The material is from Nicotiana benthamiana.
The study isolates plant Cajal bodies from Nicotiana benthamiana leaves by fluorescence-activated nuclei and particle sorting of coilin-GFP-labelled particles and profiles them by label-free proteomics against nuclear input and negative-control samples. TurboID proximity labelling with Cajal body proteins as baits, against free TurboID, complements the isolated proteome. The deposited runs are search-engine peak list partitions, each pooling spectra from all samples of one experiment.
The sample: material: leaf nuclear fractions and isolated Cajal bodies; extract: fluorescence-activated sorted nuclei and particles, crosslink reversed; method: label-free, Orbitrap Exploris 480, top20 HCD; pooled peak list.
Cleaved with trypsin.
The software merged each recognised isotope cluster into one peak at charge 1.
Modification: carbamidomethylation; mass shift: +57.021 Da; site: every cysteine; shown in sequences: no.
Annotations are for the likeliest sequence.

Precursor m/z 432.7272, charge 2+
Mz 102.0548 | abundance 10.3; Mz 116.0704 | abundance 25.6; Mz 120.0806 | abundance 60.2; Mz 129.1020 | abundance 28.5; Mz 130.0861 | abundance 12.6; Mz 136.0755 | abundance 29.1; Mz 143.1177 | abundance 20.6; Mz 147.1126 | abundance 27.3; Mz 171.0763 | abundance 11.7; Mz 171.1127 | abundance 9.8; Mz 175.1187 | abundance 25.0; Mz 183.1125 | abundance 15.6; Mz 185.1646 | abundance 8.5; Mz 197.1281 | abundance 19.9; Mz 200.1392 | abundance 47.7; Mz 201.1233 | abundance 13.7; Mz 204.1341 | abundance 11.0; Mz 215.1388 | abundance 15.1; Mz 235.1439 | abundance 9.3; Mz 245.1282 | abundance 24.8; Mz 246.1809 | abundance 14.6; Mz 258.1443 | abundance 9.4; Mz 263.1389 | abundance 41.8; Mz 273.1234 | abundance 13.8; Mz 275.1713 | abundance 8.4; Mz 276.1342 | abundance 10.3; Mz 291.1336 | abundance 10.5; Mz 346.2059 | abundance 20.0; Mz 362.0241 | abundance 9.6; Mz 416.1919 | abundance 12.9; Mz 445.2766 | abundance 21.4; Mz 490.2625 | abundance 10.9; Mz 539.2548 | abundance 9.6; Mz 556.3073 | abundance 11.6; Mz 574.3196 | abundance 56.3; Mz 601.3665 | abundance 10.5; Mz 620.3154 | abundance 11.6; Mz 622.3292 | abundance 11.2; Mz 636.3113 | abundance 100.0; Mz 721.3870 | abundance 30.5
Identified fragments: Imm-E = 102.05; a1 = 116.07; Imm-F = 120.08; y1-H2O = 129.10; y1-NH3 = 130.09; internal-VA-CO = 143.12; y1 = 147.11; internal-VA = 171.11; y2-NH3 = 258.14; a2 = 263.14; b2-H2O = 273.12; y2 = 275.17; b2 = 291.13; y3 = 346.21; y4 = 445.28; y5-H2O = 556.31; y5 = 574.32; y6 = 721.39
Candidate: [Acetyl]-TFEVAQK - 85%; alternatively anything else - 15%
Modified residues: acetylation on the N-terminus
Formula: C39H61N9O13
Calculated mass: 863.4389 Da
Precursor mass error: +1.1 ppm
Matched intensity: 49%
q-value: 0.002
Residues whose order the peaks leave open: none